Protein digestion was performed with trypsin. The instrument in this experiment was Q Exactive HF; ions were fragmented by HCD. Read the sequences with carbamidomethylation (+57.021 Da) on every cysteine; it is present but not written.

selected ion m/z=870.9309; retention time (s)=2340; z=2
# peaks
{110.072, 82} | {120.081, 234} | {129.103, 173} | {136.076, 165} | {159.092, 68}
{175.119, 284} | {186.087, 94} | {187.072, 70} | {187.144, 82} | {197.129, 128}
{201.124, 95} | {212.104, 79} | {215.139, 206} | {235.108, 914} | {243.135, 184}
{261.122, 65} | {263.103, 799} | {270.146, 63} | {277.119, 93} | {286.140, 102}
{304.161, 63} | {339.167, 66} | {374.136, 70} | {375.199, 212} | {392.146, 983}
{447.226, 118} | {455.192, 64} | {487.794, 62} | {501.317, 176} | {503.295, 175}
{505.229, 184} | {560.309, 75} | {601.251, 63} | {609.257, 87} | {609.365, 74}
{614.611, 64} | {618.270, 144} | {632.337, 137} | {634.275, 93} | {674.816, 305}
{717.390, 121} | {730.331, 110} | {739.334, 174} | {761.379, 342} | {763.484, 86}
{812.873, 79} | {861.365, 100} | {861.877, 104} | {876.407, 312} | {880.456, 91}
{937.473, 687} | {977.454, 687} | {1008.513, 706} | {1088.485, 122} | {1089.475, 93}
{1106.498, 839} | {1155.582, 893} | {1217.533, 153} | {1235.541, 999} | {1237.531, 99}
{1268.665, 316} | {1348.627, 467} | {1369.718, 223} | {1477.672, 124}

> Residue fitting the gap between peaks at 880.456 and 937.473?
Between the peaks lies a gap of 57.017, matching glycine (G), for which the residue mass is 57.021.

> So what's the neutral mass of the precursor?
Applying (m/z − 1.00728) × 2 yields 1739.847 Da.

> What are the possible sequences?
ADGQTLFAGYTDNVIR
ID confidence: near certain

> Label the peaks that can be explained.
y10 (1155.582), y9 (1008.513), y8 (937.473), y11 (1268.665), y1 (175.119), F immonium (120.081), y12 (1369.718), y4 (501.317), Y immonium (136.076), y6 (717.390), y7 (880.456), b2 (187.072), b5-H2O (455.192)